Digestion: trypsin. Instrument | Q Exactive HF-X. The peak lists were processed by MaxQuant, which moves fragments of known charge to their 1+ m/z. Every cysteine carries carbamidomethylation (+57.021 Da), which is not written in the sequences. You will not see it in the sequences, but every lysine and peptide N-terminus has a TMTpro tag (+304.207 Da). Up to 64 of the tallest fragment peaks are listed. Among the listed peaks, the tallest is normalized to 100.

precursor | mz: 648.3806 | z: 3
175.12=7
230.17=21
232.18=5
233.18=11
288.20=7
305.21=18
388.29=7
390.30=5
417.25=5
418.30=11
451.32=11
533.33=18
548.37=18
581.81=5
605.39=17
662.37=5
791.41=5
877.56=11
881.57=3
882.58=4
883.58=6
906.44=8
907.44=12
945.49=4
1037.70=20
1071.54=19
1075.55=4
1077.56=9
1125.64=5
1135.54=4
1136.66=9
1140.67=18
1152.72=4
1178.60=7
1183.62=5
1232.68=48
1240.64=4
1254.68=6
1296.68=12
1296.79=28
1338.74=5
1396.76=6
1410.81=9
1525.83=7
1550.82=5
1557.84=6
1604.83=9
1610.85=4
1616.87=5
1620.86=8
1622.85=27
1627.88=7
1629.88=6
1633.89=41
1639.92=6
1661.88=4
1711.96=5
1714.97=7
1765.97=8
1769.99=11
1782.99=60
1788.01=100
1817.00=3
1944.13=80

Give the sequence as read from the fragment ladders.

The 3+ precursor ion, m/z 648.3806, has neutral mass 1942.120 Da.

y ladder, starting at 19.018 for water plus a proton, read from the C-terminus:
y1 451.32: +432.30 = K(+304.21)
y2 548.37: +97.05 = P
y3 605.39: +57.02 = G
y4 1037.70: +432.31 = K(+304.21)
y5 1152.72: +115.02 = D
y7 1410.81: +258.09 = maybe E + E
y8 1525.83: +115.02 = D
What is left from the last y ion to MH+: 417.30 = L/I with the terminal +304.21

b series, N-terminal residue first, counted from a proton (1.007):
b1 418.30: +417.29 = L/I with the terminal +304.21
b2 533.33: +115.03 = D
b3 662.37: +129.04 = E
b4 791.41: +129.04 = E
b5 906.44: +115.03 = D
b6 1338.74: +432.30 = K(+304.21)
MH+ minus water minus the last b ion: 586.38 = a gap, left open

The peptide that matches is LDEEDKGPK, with a calculated mass of 1942.119 Da. The steps do not tell L from I, so the letters chosen there are not shown by the ladders.

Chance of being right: 0.99
Fragment ions: tag ion (305.21), a1 (390.30), b1 (418.30), y1 (451.32), b2 (533.33), y2 (548.37), y3 (605.39), b3 (662.37), b4 (791.41), b5 (906.44), y4 (1037.70), y5 (1152.72), b6 (1338.74), y7 (1410.81), y8 (1525.83)